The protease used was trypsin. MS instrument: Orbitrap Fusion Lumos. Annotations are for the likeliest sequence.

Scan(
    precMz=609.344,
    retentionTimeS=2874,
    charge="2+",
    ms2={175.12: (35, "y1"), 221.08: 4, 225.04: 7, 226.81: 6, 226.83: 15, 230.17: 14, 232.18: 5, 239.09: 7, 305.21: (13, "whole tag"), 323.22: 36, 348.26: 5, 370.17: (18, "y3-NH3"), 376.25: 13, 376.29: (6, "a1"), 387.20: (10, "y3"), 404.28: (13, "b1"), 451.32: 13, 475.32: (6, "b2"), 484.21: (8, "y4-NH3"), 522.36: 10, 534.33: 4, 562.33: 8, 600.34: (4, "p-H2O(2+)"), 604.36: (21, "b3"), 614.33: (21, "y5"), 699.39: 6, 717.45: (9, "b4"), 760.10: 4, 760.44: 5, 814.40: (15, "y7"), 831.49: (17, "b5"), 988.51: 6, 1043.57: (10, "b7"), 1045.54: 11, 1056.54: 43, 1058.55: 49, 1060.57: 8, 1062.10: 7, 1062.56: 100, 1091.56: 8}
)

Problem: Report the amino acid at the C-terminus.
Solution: R (arginine).

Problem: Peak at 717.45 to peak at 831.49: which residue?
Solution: The step is 114.04; asparagine (N) has residue mass 114.04 and matches it.

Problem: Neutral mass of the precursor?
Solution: 1216.673 Da, calculated as (m/z − 1.00728) × 2.

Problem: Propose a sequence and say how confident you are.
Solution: (tmtpro)-VAELNPDR (0.99)